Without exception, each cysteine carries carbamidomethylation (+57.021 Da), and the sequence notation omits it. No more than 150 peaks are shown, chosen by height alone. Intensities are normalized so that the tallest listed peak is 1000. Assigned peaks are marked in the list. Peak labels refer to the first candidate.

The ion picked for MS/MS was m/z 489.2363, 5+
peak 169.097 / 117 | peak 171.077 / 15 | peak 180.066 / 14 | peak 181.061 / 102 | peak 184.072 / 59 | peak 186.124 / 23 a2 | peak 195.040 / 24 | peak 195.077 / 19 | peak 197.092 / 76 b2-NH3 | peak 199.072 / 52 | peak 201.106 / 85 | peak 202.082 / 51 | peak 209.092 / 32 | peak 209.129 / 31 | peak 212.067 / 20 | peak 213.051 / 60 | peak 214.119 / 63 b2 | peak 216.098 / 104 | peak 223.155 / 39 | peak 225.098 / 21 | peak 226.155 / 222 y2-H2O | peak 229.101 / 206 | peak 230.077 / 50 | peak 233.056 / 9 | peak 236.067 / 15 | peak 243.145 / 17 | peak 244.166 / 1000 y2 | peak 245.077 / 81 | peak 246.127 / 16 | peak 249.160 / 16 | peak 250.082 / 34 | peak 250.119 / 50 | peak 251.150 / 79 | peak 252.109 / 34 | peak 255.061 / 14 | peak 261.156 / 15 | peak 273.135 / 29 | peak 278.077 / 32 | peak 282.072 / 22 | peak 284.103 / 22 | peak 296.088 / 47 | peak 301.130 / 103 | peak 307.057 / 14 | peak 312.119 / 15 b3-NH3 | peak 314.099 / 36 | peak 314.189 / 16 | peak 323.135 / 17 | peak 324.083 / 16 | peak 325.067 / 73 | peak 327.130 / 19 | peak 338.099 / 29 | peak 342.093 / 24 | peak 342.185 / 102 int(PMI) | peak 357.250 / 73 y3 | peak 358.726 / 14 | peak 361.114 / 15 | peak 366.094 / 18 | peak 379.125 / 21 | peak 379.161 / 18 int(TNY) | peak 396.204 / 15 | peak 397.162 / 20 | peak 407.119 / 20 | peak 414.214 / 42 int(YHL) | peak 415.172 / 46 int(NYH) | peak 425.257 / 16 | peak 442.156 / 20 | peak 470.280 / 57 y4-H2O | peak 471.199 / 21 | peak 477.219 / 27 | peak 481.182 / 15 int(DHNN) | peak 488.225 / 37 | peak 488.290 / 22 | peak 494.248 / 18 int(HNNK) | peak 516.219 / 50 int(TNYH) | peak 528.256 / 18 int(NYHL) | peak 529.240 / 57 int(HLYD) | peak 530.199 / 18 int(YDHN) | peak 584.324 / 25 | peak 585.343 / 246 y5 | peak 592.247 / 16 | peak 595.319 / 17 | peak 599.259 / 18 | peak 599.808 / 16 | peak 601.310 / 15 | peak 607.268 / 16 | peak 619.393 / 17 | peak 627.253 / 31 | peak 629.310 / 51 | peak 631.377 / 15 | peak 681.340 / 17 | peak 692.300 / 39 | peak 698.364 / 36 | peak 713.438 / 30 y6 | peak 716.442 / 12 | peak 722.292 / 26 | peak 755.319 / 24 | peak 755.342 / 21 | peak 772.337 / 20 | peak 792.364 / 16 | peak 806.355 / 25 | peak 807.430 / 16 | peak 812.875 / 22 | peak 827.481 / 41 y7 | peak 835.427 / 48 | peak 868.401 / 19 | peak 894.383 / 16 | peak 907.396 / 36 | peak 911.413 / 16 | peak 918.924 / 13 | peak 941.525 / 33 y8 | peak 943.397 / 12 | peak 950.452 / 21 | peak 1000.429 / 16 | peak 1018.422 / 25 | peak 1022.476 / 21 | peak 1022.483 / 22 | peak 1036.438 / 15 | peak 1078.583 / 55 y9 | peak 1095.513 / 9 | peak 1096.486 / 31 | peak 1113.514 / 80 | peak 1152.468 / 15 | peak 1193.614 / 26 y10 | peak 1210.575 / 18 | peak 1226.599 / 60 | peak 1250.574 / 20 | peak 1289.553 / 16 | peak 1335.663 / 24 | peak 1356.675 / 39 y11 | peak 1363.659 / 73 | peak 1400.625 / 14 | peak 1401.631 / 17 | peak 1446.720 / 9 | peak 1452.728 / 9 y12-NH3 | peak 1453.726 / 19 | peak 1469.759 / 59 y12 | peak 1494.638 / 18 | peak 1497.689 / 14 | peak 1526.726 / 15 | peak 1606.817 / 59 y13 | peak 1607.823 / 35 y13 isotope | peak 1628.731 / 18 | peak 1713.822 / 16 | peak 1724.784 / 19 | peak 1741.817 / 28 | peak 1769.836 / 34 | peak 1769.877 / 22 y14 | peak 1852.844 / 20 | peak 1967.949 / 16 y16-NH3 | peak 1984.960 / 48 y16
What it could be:
1) VNDETNYHLYDHNNKPMIPK (prob. 99%)
Mods: none; Elemental formula: C107H160N30O34S; Monoisotopic mass: 2441.1434 Da; Intensity explained: 42%; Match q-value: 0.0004; Observed mass: 2441.145 Da; Order taken from the database: V1-N2, D3-E4, T5-N6, P16-M17, P19-K20

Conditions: Taxon: Plasmodium falciparum 3D7. Digestion of the proteins employed trypsin. Instrument: Q Exactive.